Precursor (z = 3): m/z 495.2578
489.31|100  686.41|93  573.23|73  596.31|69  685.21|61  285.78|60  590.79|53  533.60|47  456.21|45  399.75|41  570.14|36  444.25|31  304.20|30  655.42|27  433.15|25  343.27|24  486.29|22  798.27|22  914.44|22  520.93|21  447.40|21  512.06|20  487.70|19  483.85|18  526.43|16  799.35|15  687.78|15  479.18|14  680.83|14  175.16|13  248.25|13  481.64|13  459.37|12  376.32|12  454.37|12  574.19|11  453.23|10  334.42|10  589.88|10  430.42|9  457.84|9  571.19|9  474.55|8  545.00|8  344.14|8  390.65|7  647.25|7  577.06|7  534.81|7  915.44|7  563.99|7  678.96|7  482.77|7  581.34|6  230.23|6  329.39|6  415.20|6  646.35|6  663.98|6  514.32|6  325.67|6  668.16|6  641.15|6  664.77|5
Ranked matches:
1. [TMT6plex]-VDEILDHEER (firm)
Molecular formula: C60[13C]4H103N16[15N]O23; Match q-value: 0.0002; Protein: Dynein heavy chain, cytoplasmic (PAPYR_1884, A0ABQ8UVI2); Measured neutral mass: 1482.752 Da; Stretches of unproven order: V1-D2
Assignments:
| m/z | ion |
|---|---|
| 175.16 | y1+ |
| 285.78 | y4++ |
| 304.20 | y2+ |
| 343.27 | y5++ |
| 390.65 | y6-H2O++ |
| 399.75 | y6++ |
| 415.20 | y3-H2O+ |
| 433.15 | y3+ |
| 444.25 | b2+ |
| 456.21 | y7++ |
| 457.84 | b6++ |
| 489.31 | parent-H2O+++ |
| 520.93 | y8++ |
| 526.43 | b7++ |
| 570.14 | y4+ |
| 571.19 | y4+ isotope |
| 573.23 | b3+ |
| 574.19 | b3+ isotope |
| 590.79 | b8++ |
| 646.35 | b9-H2O++ |
| 655.42 | b9++ |
| 685.21 | y5+ |
| 686.41 | b4+ |
| 798.27 | y6+ |
| 914.44 | b6+ |
| 915.44 | b6+ isotope |

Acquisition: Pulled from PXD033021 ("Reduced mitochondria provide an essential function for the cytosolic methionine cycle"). Source organism: Paratrimastix pyriformis. Enzyme used for proteolysis: trypsin. Setup: Orbitrap Fusion, CID. Expect fragment mass errors of up to 0.5 m/z.